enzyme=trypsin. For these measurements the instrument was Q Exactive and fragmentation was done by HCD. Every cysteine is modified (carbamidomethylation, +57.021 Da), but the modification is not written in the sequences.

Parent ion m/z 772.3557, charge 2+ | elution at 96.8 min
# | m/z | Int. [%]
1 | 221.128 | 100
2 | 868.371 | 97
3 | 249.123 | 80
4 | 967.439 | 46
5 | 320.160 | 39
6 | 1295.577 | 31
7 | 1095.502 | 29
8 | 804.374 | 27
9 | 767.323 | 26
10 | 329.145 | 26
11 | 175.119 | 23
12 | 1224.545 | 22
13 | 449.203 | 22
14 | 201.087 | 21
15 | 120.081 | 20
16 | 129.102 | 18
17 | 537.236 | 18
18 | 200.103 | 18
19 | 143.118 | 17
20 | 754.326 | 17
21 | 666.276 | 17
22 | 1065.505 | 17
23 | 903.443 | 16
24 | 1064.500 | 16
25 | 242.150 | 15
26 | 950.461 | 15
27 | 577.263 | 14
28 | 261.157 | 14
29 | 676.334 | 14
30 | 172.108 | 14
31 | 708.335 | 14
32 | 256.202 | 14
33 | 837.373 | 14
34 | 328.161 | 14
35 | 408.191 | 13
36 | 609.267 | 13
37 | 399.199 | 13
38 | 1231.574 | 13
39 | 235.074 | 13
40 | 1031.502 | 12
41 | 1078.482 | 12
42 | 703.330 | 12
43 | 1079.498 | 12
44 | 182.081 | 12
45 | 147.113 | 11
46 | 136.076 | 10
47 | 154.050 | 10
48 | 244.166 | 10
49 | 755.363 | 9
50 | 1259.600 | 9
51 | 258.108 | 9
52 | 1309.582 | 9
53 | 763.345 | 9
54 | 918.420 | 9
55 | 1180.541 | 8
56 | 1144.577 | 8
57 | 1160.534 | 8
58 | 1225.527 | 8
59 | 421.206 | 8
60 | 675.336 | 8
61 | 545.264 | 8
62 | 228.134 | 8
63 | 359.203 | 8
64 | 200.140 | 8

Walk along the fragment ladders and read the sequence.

With m/z 772.3557 and charge 2+, the precursor has a neutral mass of 1542.697 Da.

y series, C-terminal residue first, counted from water plus a proton (19.018):
y1 147.113: +128.095 = K
y2 261.157: +114.044 = N
y3 408.191: +147.034 = M(+15.99)
y4 537.236: +129.045 = E
y5 666.276: +129.040 = E
y6 767.323: +101.047 = T
y7 868.371: +101.048 = T
y8 967.439: +99.068 = V
y9 1095.502: +128.063 = Q
y10 1224.545: +129.043 = E
y11 1295.577: +71.032 = A
MH+ minus the last y ion: 248.13 = a gap (could be F + T, in either order)

b-ion series, N-terminus onward, starting at 1.007 (a proton):
b2 249.123: +248.116 = a gap (could be F + T, in either order)
b3 320.160: +71.037 = A
b4 449.203: +129.043 = E
b5 577.263: +128.060 = Q
b6 676.334: +99.071 = V

Together the steps give {248.116}AEQVTTEEM[+15.9949]NK, with each open stretch written as its mass.

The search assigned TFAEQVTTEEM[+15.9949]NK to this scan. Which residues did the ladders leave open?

TF weighs 248.116, for the gap of 248.116.
The peptide's calculated mass is 1542.687 Da.

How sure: 0.90
Peak assignments: y1 = 147.113; y2 = 261.157; y3 = 408.191; y4 = 537.236; y5 = 666.276; y6 = 767.323; y7 = 868.371; y8 = 967.439; y9 = 1095.502; y10 = 1224.545; y11 = 1295.577; b2 = 249.123; b3 = 320.160; b4 = 449.203; b5 = 577.263; b6 = 676.334; y1-18 = 129.102; y6-64 = 703.330; y7-64 = 804.374; y8-64 = 903.443; y9-64 = 1031.502; y9-17 = 1078.482; y11-64 = 1231.574; a2 = 221.128; a4 = 421.206; prec-18^2 = 763.345; internal QV-28 = 200.140; internal AE = 201.087; internal QV = 228.134; internal EQ = 258.108; internal AEQ = 329.145; F immonium = 120.081